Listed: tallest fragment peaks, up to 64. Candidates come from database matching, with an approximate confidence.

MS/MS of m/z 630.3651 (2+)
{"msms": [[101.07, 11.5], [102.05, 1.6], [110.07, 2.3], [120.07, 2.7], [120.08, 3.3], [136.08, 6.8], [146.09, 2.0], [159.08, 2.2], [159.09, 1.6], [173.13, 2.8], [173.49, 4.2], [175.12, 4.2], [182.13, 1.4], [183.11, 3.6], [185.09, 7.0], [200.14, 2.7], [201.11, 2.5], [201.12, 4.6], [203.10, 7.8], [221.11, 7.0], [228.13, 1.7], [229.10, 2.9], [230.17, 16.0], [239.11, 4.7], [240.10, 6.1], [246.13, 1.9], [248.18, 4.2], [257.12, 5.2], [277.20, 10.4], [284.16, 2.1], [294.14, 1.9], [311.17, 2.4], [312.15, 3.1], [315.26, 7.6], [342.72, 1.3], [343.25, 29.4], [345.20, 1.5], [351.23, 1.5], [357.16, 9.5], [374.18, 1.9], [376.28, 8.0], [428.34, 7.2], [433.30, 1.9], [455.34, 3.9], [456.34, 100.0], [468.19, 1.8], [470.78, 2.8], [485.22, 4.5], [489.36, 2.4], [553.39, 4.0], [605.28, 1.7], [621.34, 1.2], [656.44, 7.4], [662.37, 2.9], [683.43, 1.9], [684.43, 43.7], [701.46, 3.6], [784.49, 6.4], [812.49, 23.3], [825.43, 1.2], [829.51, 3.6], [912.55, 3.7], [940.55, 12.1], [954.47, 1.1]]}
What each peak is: Imm-Q 101.07 | y1-H2O 102.05 | y1 120.07 | VT-CO internal 173.13 | VT-H2O internal 183.11 | QV-CO internal 200.14 | PM-CO internal 201.11 | VT internal 201.12 | y2-H2O 203.10 | y2 221.11 | QV internal 228.13 | PM internal 229.10 | intact tag 230.17 | QQ internal 257.12 | a1 315.26 | b1 343.25 | PMQ internal 357.16 | a2 428.34 | b2 456.34 | PMQQ internal 485.22 | b3 553.39 | a4 656.44 | b4 684.43 | a5 784.49 | b5 812.49 | a6 912.55 | b6 940.55
Proposed peptide: [TMT6plex]-LIPMQQVTT
Posterior probability: 0.99
Formula: C53[13C]4H99N12[15N]O16S | Error: -0.1 ppm | Order not shown by the fragments: none

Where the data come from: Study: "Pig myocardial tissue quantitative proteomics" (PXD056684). The sample under study is from Sus scrofa domesticus. Recorded for this sample: strain: Large White; material: myocardial tissue. Protease for the digest: trypsin. The measurements used Orbitrap Fusion as the mass spectrometer and HCD for fragmentation.